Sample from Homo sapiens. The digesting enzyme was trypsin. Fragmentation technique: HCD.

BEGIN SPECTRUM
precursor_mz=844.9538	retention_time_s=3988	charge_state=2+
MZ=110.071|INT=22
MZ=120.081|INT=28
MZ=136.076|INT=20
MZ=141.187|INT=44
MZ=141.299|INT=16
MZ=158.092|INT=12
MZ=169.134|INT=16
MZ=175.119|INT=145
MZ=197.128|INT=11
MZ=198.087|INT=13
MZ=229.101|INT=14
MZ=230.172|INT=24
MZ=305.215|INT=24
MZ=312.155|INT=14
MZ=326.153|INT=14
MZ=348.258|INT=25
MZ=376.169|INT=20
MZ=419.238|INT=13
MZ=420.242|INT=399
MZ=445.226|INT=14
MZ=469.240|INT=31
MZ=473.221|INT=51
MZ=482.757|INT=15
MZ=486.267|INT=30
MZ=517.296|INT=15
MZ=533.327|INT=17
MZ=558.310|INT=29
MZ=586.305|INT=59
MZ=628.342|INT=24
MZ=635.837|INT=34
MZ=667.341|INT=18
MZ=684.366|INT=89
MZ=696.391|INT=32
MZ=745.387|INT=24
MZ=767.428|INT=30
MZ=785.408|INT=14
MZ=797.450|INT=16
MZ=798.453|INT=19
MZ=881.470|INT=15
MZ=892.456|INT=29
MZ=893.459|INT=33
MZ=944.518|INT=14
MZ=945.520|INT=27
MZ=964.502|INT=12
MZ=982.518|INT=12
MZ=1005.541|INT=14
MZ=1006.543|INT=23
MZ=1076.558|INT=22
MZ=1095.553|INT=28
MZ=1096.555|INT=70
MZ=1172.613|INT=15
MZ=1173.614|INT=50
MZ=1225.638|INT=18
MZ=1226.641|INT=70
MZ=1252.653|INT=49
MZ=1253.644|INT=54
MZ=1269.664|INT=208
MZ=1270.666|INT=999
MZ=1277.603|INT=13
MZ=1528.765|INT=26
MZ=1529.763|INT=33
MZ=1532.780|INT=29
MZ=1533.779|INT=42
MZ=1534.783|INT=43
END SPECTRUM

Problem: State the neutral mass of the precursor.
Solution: 1687.893 Da, found by subtracting 1.00728 from the m/z and multiplying the difference by 2.

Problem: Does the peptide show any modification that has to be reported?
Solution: Yes, list a TMTpro tag on the N-terminus.

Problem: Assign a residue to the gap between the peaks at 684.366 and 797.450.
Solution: A gap of 113.084 fits leucine or isoleucine (L/I), residue mass 113.084.

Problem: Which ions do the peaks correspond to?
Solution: y1 +R (175.119), y4 +PVD (486.267), y6 +PT (684.366), y7 +I (797.450), y8 +F (944.518), y10 +PM (1172.613), y11 +P (1269.664), b1 +[TMTpro]-D (420.242), b2 +P (517.296), b4 +PM (745.387), b5 +F (892.456), b6 +I (1005.541), y1-NH3 (158.092), y4-NH3 (469.240), y6-NH3 (667.341), internal PVD (312.155), internal PPM (326.153), internal PMF (376.169), internal PPMF (473.221), internal PPMFI (586.305), immonium F (120.081), tag ion (305.215)

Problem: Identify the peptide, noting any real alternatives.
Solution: [TMTpro]-DPPMFIPTPVDR (prob. 0.99)

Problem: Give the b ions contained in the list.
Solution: b1, b2, b4, b5 and b6.

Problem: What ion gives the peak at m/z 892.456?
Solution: Ion b5 is the peak at m/z 892.456: the first 5 residues (DPPMF), charge 1+.

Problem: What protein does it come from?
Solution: Nuclear pore complex protein Nup205 (NUP205, Q92621), residues 1604 to 1615.

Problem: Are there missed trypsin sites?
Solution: None present.